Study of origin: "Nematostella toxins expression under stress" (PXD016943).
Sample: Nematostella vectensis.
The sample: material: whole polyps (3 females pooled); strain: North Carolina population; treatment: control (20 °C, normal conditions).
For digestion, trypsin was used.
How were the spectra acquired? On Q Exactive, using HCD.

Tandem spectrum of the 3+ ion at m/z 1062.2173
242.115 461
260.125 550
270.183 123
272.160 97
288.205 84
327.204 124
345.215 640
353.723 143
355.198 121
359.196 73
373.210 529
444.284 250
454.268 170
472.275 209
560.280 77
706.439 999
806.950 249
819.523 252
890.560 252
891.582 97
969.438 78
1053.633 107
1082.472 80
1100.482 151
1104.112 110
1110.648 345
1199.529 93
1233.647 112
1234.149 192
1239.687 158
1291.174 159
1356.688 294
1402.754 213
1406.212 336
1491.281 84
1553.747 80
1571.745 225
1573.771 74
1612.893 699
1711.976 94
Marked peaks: 242.12 (b3-18), 260.13 (b3), 270.18 (GIV internal), 272.16 (TGI internal), 288.21 (y2), 345.22 (a4), 353.72 (y6^2+), 355.20 (b4-18), 373.21 (b4), 444.28 (a5), 454.27 (b5-18), 472.28 (b5), 706.44 (y6), 806.95 (y14^2+), 819.52 (y7), 890.56 (y8), 1053.63 (y9), 1104.11 (y20^2+), 1110.65 (y10), 1233.65 (y23^2+), 1234.15 (y23^2+ iso1), 1239.69 (y11), 1291.17 (y24^2+), 1356.69 (y25^2+), 1402.75 (y12), 1406.21 (y26^2+), 1491.28 (y28^2+), 1553.75 (b16-18), 1571.75 (b16), 1612.89 (y14), 1711.98 (y15)
Peptide: TTGIVMDSGDGVTHTVPIYEGYALPHAILR isolated at M+1 [strong]
Mods: none; Elemental formula: C142H223N37O44S; Calculated monoisotopic mass: 3182.6070 Da; Intensity explained: 91%; Cleavages seen: 17 of 29; Precursor neutral mass: 3183.630 Da (M+1 peak); Order not shown by the fragments: S8-D10, G11-T15, P17-I18, P25-I28, L29-R30